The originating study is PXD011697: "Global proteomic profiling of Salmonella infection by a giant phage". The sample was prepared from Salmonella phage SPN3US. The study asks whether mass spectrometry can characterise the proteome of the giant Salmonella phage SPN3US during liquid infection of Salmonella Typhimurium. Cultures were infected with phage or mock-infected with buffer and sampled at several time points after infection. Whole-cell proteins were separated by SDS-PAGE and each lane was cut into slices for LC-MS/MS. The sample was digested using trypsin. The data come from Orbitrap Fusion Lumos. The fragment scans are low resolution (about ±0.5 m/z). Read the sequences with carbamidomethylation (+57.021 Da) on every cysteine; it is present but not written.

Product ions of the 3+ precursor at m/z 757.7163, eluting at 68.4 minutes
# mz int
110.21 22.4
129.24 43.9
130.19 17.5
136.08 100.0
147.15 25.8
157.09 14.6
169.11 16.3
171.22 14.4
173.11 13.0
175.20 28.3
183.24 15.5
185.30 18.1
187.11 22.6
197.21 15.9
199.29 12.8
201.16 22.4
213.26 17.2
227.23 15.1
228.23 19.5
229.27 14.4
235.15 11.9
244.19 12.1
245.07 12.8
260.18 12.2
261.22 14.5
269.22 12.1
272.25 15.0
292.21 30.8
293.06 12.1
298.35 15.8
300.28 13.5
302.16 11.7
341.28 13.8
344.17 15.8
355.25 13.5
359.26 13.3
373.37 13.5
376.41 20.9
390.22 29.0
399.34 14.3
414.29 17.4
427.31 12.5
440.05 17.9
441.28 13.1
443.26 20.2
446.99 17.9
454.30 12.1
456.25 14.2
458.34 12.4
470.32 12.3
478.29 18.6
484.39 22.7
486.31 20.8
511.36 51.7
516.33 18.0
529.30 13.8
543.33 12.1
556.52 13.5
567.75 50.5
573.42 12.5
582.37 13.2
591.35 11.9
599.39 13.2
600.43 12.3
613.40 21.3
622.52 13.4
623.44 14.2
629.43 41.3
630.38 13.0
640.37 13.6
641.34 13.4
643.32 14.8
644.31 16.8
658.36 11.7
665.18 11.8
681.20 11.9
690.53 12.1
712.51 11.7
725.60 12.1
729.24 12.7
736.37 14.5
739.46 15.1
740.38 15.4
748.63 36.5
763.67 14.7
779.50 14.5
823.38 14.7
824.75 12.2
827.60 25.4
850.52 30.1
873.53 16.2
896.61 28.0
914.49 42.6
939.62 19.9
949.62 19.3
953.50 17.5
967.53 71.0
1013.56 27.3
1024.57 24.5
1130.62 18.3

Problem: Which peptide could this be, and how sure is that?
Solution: ERTELPLGAYQVSGEYAM[+15.9949]IK
Confidence: 0.99

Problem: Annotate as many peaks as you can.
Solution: 136.08 imm Y, 967.53 b9, 129.24 y1-H2O, 914.49 y8, 629.43 b5, 390.22 y3-NH3, 896.61 b8, 1013.56 y9, 147.15 y1, 827.60 y7, 484.39 b9 2+, 939.62 a9, 478.29 y4, 1130.62 b10, 516.33 b4, 359.26 a3, 630.38 b5 isotope, 260.18 y2, 269.22 b2-NH3

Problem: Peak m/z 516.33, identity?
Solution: Ion: b4. m/z: 516.33. Corresponds to the first 4 residues (ERTE), charge 1+.

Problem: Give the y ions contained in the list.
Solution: y1, y2, y4, y7, y8 and y9.

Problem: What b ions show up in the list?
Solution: b4, b5, b8, b9 and b10.

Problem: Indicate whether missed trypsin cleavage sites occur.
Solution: 1 in total, after R2.